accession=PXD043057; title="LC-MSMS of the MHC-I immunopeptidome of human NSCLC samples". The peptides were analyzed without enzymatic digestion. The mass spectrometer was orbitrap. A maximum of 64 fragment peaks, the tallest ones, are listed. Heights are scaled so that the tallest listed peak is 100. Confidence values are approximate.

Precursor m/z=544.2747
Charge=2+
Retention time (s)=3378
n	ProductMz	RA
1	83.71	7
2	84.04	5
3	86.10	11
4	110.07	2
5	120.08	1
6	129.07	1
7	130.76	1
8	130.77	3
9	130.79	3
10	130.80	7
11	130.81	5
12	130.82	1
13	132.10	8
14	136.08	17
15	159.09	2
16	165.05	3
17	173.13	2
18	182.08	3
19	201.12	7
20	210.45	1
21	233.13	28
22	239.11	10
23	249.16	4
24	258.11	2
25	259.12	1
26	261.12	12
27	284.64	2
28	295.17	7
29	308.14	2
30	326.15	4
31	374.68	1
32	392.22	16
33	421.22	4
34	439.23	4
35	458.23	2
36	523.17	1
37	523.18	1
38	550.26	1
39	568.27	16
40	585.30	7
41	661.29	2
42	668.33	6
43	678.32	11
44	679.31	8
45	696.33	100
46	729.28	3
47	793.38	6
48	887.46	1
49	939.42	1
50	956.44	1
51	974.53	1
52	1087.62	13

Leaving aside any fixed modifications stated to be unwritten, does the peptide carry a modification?
None.

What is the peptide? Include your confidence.
#1 THSLEQPYL (99%)

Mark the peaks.
84.04 -> E-H2O immonium, 86.10 -> L/I immonium, 110.07 -> H immonium, 132.10 -> y1, 136.08 -> Y immonium, 173.13 -> SL-CO internal, 201.12 -> SL internal, 233.13 -> PY-CO internal, 239.11 -> b2, 258.11 -> EQ internal, 261.12 -> PY internal, 284.64 -> b5++, 295.17 -> y2, 308.14 -> b3-H2O, 326.15 -> b3, 392.22 -> y3, 421.22 -> b4-H2O, 439.23 -> b4, 458.23 -> SLEQ internal, 550.26 -> b5-H2O, 568.27 -> b5, 668.33 -> a6, 678.32 -> b6-H2O, 679.31 -> b6-NH3, 696.33 -> b6, 793.38 -> b7, 939.42 -> b8-NH3, 956.44 -> b8